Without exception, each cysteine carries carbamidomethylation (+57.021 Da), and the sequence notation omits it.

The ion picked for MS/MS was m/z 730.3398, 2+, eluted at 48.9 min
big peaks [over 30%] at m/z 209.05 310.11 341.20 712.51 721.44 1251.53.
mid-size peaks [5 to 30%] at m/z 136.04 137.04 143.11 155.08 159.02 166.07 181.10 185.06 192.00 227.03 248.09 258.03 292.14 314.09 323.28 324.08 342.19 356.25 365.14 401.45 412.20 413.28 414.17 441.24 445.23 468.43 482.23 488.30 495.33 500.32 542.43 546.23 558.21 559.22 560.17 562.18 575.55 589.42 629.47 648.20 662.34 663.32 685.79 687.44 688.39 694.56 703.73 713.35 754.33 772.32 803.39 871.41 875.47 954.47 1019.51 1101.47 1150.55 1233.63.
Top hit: AHTMTDDVTFWK[Label:13C(6)15N(2)]
Chance of being right: 99%
Formula: C59[13C]6H94N14[15N]2O20S
Explained intensity: 52%
Cleavages seen: 9 of 11
Source protein: Clathrin heavy chain 1 (CLTC, Q00610)
Species: Homo sapiens
Precursor neutral mass: 1458.665 Da
Fragment assignments: {"155.08": "y1", "341.20": "y2", "488.30": "y3", "589.42": "y4", "688.39": "y5", "803.39": "y6", "1019.51": "y8", "1150.55": "y9", "1251.53": "y10", "209.05": "b2", "310.11": "b3", "441.24": "b4", "772.32": "b7", "871.41": "b8", "137.04": "y1-18", "292.14": "b3-18", "754.33": "b7-18", "954.47": "b9-18", "1101.47": "b10-18", "181.10": "a2", "721.44": "p-18^2+", "159.02": "Imm-W"}

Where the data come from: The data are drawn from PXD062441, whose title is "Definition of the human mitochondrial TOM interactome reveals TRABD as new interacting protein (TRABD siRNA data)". Taxonomy: Homo sapiens. Sample conditions: strain: HEK293 Flp-In T-REx; material: whole cell lysate; medium: SILAC DMEM high glucose with 10% dialyzed FBS; time: 72 h after siRNA transfection; silac mix: TRABD siRNA versus non-targeting siRNA. Digestion protease: trypsin. Acquisition: HCD on Orbitrap Ascend. Expect fragment mass errors of up to 0.5 m/z.